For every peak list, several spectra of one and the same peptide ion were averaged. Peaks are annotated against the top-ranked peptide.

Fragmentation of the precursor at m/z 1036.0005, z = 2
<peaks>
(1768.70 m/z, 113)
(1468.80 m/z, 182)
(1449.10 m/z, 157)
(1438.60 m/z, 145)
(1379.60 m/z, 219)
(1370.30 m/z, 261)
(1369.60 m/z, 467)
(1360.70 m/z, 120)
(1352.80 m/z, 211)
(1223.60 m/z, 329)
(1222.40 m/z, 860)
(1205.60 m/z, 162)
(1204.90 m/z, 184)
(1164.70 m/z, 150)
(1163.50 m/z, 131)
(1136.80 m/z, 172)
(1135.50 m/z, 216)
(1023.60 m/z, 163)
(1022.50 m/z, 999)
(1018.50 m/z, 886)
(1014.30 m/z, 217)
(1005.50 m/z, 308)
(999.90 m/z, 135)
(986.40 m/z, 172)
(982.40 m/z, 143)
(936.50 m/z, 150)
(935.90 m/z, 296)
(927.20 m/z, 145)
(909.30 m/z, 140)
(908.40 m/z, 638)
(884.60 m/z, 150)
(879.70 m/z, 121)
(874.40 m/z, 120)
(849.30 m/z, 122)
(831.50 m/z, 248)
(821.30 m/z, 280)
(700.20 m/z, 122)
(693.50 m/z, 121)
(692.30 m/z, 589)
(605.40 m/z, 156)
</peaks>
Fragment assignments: y5 (605.40), y6 +S (692.30), y7 +E (821.30), y8 +S (908.40), y9 +N (1022.50), y10 +L (1135.50), y11 +S (1222.40), y12 +F (1369.60), y13 +V (1468.80), y16 2+ +SSD (879.70), y17 2+ +L (935.90), b8 (849.30), b9 +S (936.50), b11 +LN (1163.50), b13 +SE (1379.60), b17 (1768.70), y11-NH3 (1205.60), b8-H2O (831.50), y8 M+1 (909.30), y9 M+1 (1023.60), y11 M+1 (1223.60)
Likeliest peptide: SLLSSDVFSLNSESTNSQR
Estimated probability: 99%
Next best: n/a
Modifications: none | Calculated mass: 2069.9865 Da | Backbone bonds with an ion: 12 of 18 | Taxon: Schizosaccharomyces pombe

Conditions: Species: Schizosaccharomyces pombe. Fragmentation | CID. The fragment scans are low resolution (about ±0.5 m/z).